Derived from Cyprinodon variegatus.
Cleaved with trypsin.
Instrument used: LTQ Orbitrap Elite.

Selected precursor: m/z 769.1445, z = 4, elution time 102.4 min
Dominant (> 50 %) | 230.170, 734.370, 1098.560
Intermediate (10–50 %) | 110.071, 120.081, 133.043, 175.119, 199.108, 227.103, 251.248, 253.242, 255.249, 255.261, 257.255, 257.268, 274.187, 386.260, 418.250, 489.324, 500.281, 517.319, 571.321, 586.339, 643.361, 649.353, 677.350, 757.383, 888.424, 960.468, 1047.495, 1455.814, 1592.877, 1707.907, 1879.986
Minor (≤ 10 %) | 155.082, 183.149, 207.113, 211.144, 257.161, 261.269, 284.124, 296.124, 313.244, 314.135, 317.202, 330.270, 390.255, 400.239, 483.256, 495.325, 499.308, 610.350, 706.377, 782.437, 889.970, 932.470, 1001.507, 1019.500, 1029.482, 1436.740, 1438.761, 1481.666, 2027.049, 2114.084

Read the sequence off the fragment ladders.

The precursor m/z of 769.1445 at charge 4+ translates to a neutral mass of 3072.549 Da.

We read the y series from the C-terminus, starting from water plus a proton (19.018):
y1 175.119: +156.101 = R
y2 274.187: +99.068 = V
y4 500.281: +226.094 = tentatively E + P, order unknown
y5 571.321: +71.040 = A
y 757.383: +186.062 = tentatively W, or A + D, or E + G, order unknown
y 888.424: +131.041 = M
y 1001.507: +113.083 = L/I
y 1098.560: +97.053 = P
y 1455.814: +357.254 = K(+229.16)
y 1592.877: +137.063 = H
y 1707.907: +115.030 = D
y 1879.986: +172.079 = tentatively A + T, order unknown
y 2027.049: +147.063 = F
y 2114.084: +87.035 = S
MH+ - last y ion: 959.47 = an unassigned stretch

The b series goes from the N-terminus, and its starting value is a proton (1.007):
b1 317.202: +316.195 = S with the terminal +229.16
b2 418.250: +101.048 = T
b3 517.319: +99.069 = V
b4 677.350: +160.031 = C(+57.02)
b5 734.370: +57.020 = G
b7 960.468: +226.098 = tentatively E + P, order unknown
b8 1047.495: +87.027 = S
b 1481.666: +434.171 = an unassigned stretch

So far the sequence reads (+229.16)-STVC(+57.02)G[gap 226.098]SF[gap 172.079]DHK(+229.16)PLM[gap 186.062]A[gap 226.094]VR, with masses in place of the unread parts. Read L as L or I.

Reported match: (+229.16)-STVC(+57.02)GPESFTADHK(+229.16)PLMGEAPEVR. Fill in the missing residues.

226.098 = PE (calculated 226.095)
172.079 = TA (calculated 172.085)
186.062 = GE (calculated 186.064)
226.094 = PE (calculated 226.095)
Whole peptide: calculated 3072.541 Da, measured 3072.549.

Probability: 0.99
Annotation:
imm H	110.071
imm F	120.081
imm C(cam)	133.043
int(GP)	155.082
y1	175.119
int(PL-CO)	183.149
int(PE-CO)	199.108
int(PL)	211.144
int(PE)	227.103
cleaved tag	230.170
y2-NH3	257.161
y2	274.187
int(GPE)	284.124
int(PES-H2O)	296.124
int(PES)	314.135
b1	317.202
a2	390.255
b2-H2O	400.239
b2	418.250
y4-NH3	483.256
a3	489.324
int(HK(+229.16))	495.325
b3-H2O	499.308
y4	500.281
b3	517.319
y5	571.321
int(DHK(+229.16))	610.350
a4	649.353
b4	677.350
a5	706.377
b5	734.370
y7	757.383
y8	888.424
y14++	889.970
a7	932.470
b7	960.468
y9	1001.507
a8	1019.500
b8-H2O	1029.482
b8	1047.495
y10	1098.560
y11	1455.814
b12	1481.666
y12	1592.877
y13	1707.907
y15	1879.986
y16	2027.049
y17	2114.084